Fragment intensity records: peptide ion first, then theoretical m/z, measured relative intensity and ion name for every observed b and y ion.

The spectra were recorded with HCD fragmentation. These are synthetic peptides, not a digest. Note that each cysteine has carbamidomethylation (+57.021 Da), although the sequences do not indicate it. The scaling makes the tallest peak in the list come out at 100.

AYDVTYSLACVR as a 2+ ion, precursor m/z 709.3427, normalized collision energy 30
175.119 / 13% <y1>, 235.108 / 26% <b2>, 274.187 / 5% <y2>, 350.135 / 96% <b3>, 434.218 / 11% <y3>,
449.203 / 7% <b4>, 505.255 / 29% <y4>, 550.251 / 8% <b5>, 618.339 / 18% <y5>, 705.371 / 65% <y6>,
868.435 / 70% <y7>, 969.482 / 100% <y8>, 1068.551 / 20% <y9>, 1183.578 / 32% <y10>

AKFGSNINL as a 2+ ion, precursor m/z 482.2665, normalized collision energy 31
132.102 / 60% <y1>, 200.139 / 70% <b2>, 246.145 / 48% <y2>, 303.156 / 6% <b6²⁺>, 347.208 / 18% <b3>,
404.229 / 8% <b4>, 491.261 / 29% <b5>, 605.304 / 100% <b6>, 718.388 / 48% <b7>, 832.431 / 27% <b8>

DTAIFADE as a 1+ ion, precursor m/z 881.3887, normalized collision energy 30
148.060 / 5% <y1>, 217.082 / 7% <b2>, 263.087 / 42% <y2>, 288.119 / 100% <b3>, 401.203 / 55% <b4>,
481.193 / 19% <y4>, 548.271 / 13% <b5>, 594.277 / 6% <y5>, 619.309 / 5% <b6>

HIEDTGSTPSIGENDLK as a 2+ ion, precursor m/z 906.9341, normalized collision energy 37
147.113 / 26% <y1>, 251.150 / 100% <b2>, 260.197 / 31% <y2>, 375.224 / 10% <y3>, 380.193 / 9% <b3>,
438.227 / 3% <y8²⁺>, 489.267 / 23% <y4>, 495.220 / 25% <b4>, 596.267 / 10% <b5>, 598.283 / 8% <b12²⁺>,
618.309 / 7% <y5>, 653.289 / 10% <b6>, 675.331 / 47% <y6>, 740.321 / 11% <b7>, 788.415 / 16% <y7>,
841.369 / 20% <b8>, 875.447 / 9% <y8>, 972.500 / 65% <y9>, 1025.453 / 9% <b10>, 1073.547 / 8% <y10>,
1138.537 / 4% <b11>, 1160.579 / 6% <y11>, 1195.559 / 4% <b12>, 1217.601 / 8% <y12>, 1318.649 / 9% <y13>,
1433.675 / 4% <y14>, 1553.671 / 4% <b15>, 1562.718 / 11% <y15>

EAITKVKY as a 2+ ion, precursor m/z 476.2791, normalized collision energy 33
182.081 / 65% <y1>, 201.087 / 50% <b2>, 269.173 / 3% <y4²⁺>, 310.176 / 68% <y2>, 314.171 / 5% <b3>,
319.697 / 11% <y5²⁺>, 376.239 / 19% <y6²⁺>, 385.742 / 12% <b7²⁺>, 409.245 / 32% <y3>, 411.758 / 12% <y7²⁺>,
415.219 / 5% <b4>, 537.340 / 38% <y4>, 543.314 / 3% <b5>, 638.387 / 100% <y5>, 642.382 / 12% <b6>,
751.471 / 34% <y6>, 770.477 / 17% <b7>, 822.508 / 9% <y7>

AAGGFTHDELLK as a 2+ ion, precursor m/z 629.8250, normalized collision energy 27
143.081 / 13% <b2>, 147.113 / 28% <y1>, 200.103 / 4% <b3>, 257.124 / 8% <b4>, 260.197 / 14% <y2>,
373.281 / 6% <y3>, 377.708 / 2% <y6²⁺>, 404.193 / 6% <b5>, 428.232 / 5% <y7²⁺>, 443.688 / 1% <b9²⁺>,
500.230 / 3% <b10²⁺>, 501.766 / 8% <y8²⁺>, 502.324 / 7% <y4>, 505.241 / 3% <b6>, 530.277 / 18% <y9²⁺>,
558.788 / 100% <y10²⁺>, 594.306 / 43% <y11²⁺>, 617.350 / 11% <y5>, 642.299 / 4% <b7>, 754.409 / 19% <y6>,
757.326 / 6% <b8>, 855.457 / 27% <y7>, 886.369 / 9% <b9>, 999.453 / 20% <b10>, 1002.525 / 7% <y8>,
1059.547 / 5% <y9>, 1112.537 / 17% <b11>, 1116.568 / 19% <y10>, 1187.605 / 1% <y11>